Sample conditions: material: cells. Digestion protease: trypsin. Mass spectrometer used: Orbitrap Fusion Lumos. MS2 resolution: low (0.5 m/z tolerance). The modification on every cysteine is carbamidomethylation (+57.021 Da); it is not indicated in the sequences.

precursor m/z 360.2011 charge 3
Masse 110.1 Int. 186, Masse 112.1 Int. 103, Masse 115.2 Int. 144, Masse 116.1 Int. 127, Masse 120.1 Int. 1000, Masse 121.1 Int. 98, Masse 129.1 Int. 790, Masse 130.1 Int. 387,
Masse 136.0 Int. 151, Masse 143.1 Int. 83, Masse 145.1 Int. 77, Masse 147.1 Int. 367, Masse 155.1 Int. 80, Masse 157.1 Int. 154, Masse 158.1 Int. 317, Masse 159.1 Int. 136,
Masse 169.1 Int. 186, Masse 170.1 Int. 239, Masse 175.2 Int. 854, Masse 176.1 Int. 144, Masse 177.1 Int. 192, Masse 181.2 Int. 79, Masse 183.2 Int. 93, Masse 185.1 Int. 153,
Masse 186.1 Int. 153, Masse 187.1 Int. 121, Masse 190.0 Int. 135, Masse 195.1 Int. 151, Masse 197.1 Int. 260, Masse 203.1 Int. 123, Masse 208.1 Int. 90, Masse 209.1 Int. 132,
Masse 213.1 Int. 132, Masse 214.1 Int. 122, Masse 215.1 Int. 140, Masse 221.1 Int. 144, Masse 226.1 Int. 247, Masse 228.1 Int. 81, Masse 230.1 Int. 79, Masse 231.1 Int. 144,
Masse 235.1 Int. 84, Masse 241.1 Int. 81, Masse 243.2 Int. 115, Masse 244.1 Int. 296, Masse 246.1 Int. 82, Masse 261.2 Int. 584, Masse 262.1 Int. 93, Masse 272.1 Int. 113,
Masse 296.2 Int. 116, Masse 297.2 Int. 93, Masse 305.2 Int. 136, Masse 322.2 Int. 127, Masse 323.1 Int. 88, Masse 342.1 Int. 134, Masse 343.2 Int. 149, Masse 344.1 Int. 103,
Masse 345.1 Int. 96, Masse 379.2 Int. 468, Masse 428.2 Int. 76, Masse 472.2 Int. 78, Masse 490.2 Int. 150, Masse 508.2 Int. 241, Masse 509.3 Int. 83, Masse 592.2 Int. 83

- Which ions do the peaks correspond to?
  120.1: F immonium
175.2: y1
230.1: b2
322.2: y2
379.2: y3
472.2: b4
508.2: y4
509.3: y4 iso1

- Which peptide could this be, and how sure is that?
  KTELVEGFR, 98%

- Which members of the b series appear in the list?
  b2 and b4.

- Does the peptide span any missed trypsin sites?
  1, namely after K1.

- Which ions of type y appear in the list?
  y1, y2, y3 and y4.

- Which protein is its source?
  Amino-acid acetyltransferase (argA, P0A6C7), residues 6 to 14.